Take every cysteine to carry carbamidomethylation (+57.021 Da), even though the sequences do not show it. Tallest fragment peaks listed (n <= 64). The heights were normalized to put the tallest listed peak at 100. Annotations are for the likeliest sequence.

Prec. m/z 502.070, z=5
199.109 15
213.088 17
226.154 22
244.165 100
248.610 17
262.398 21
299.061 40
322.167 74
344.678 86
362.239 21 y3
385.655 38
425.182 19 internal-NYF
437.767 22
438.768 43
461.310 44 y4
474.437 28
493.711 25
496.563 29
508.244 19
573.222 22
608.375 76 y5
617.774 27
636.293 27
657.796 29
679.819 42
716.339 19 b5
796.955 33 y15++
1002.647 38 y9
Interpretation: YKNYFPTSGGCTKPAIIFVSKK (prob. 0.90)
Mods: only the fixed ones
Formula: C117H180N28O31S
Calculated monoisotopic mass: 2505.3090 Da
Share of listed intensity explained: 25%
Backbone bonds with an ion: 6 of 21
Protein match: C-C motif chemokine ligand 9 (Ccl9, Q5FVN3)
Residues the ladder does not order: Y1-F5, P6-T7, S8-K13, P14-I17, S20-K22

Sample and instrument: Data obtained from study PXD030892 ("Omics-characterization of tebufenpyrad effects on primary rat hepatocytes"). In terms of species, the sample is from Rattus norvegicus. The sample: treatment: vehicle (DMSO); dose: 0 µM (1% DMSO); time: 24 h. The digest was prepared with trypsin. Instrument | Q Exactive.